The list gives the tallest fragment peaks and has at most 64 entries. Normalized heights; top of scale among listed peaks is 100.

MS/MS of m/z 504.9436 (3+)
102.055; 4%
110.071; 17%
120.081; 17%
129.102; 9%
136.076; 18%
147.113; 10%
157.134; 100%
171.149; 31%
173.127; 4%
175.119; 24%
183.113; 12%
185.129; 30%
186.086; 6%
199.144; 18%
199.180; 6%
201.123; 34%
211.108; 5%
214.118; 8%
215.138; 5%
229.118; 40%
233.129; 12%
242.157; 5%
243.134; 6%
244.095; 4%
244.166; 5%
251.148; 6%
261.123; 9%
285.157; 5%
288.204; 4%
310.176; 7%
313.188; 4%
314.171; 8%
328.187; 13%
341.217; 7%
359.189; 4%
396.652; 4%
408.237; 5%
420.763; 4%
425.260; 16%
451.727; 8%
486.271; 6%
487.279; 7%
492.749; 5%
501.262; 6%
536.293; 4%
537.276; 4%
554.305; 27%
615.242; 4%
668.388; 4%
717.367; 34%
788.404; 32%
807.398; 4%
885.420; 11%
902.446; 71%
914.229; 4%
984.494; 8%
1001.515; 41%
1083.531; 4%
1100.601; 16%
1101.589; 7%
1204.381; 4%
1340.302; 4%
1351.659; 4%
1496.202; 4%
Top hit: AIEVVVNAYEHIR
Certainty: 0.99
PTMs: none
Precursor mass error: -0.4 ppm
Peaks accounted for:
y1: 175.119
y2: 288.204
y3: 425.260
y4: 554.305
y5: 717.367
y5^2+: 359.189
y6: 788.404
y7: 902.446
y7^2+: 451.727
y8: 1001.515
y8^2+: 501.262
b2: 185.129
b3: 314.171
y3-NH3: 408.237
y4-H2O: 536.293
y4-NH3: 537.276
y7-NH3: 885.420
y8-NH3: 984.494
y8-NH3^2+: 492.749
a2: 157.134
internal VV-CO: 171.149
internal NA: 186.086
internal VV: 199.144
internal EV-CO: 201.123
internal EV-H2O: 211.108
internal VN: 214.118
internal IE-CO: 215.138
internal EV: 229.118
internal IE: 243.134
internal HI: 251.148
internal VNA: 285.157
internal EVV-H2O: 310.176
internal VVN: 313.188
internal EVV: 328.187
immonium E: 102.055
immonium H: 110.071
immonium Y: 136.076

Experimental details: Fragmentation technique: HCD. No biological sample was used; the peptides were synthesised.